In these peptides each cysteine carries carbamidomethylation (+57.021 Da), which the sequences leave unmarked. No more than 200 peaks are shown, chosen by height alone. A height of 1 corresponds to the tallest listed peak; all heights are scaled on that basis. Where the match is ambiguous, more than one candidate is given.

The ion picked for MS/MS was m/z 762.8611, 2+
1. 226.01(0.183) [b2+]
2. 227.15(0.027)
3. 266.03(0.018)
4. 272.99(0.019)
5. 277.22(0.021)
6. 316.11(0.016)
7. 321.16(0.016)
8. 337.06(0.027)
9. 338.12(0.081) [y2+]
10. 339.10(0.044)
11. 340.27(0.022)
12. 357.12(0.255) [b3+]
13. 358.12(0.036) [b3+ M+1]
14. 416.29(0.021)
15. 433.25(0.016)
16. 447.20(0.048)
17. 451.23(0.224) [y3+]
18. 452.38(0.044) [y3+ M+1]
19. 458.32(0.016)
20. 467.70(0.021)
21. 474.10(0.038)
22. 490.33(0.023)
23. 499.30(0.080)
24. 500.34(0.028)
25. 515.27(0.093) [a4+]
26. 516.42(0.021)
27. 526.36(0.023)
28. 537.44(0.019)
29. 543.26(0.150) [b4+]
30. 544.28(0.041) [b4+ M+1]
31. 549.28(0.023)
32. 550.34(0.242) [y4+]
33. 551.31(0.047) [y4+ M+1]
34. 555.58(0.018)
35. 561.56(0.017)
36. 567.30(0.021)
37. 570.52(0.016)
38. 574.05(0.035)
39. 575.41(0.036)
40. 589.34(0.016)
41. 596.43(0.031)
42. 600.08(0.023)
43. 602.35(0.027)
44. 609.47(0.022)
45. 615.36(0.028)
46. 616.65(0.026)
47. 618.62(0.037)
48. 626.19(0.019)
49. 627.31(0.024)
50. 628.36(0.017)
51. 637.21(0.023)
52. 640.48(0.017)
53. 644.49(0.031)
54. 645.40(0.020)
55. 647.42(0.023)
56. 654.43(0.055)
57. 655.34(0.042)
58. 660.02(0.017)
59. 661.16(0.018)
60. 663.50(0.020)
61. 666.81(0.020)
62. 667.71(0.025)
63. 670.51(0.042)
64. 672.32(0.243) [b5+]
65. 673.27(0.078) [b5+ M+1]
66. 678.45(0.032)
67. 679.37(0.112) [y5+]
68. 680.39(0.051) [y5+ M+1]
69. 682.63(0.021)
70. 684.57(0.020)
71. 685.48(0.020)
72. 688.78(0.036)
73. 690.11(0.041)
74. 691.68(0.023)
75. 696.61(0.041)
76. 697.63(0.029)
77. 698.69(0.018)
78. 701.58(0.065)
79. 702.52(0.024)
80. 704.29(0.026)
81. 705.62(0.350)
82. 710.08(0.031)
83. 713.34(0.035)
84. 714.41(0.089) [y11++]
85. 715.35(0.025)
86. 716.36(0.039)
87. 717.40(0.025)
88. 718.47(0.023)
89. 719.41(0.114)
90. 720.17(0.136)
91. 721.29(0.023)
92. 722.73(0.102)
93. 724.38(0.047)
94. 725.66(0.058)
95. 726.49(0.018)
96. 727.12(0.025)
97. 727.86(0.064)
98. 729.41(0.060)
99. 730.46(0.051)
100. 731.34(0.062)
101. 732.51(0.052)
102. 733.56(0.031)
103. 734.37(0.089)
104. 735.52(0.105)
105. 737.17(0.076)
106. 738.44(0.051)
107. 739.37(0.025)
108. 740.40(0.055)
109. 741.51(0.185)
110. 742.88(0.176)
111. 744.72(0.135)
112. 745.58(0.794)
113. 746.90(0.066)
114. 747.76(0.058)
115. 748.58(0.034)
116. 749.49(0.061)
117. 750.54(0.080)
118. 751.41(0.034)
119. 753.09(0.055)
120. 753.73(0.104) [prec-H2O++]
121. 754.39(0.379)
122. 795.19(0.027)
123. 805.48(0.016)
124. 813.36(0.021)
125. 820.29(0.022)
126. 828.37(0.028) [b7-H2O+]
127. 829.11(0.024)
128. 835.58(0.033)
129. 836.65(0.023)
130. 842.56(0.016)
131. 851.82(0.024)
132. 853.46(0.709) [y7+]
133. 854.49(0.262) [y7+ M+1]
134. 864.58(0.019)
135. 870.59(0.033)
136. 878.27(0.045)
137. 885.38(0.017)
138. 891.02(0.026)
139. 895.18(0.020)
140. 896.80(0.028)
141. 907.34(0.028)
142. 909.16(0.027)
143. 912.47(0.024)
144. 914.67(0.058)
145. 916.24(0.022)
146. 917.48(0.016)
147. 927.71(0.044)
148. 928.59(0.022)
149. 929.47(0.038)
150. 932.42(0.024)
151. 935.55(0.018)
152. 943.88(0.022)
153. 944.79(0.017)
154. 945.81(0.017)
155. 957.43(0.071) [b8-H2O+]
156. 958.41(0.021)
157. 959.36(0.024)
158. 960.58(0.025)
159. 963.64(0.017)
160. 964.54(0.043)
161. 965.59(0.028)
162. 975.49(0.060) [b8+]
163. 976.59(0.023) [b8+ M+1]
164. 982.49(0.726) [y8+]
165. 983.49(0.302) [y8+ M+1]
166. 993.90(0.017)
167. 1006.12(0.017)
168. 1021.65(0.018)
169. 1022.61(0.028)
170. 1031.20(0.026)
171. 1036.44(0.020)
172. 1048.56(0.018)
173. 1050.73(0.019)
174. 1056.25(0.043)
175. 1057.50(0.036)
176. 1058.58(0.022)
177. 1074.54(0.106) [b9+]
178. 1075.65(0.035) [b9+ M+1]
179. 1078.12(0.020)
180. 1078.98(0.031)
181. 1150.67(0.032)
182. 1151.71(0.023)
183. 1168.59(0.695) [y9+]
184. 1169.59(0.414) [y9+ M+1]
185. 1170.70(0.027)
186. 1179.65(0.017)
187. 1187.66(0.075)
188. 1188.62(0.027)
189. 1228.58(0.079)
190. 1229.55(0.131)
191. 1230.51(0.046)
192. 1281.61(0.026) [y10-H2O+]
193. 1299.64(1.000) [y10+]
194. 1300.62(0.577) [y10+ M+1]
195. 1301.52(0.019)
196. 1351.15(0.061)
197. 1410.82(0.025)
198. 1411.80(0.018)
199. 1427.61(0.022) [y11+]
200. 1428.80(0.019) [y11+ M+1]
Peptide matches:
#1 PQMWESSEVLYR | 99%
PTMs: none; Elemental formula: C68H101N17O21S; Monoisotopic mass: 1523.7079 Da; Mass error: -0.1 ppm; Share of listed intensity explained: 49%; Bonds covered: 9 of 11; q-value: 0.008; Species: Mus musculus

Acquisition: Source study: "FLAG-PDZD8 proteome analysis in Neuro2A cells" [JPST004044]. The sample originates from Mus musculus. Sample conditions: strain: Neuro2A; material: cells; extract: FLAG immunoprecipitate. Proteolysis: trypsin. Spectrometer: LTQ Orbitrap. Fragment masses are of low resolution, good to about 0.5 m/z.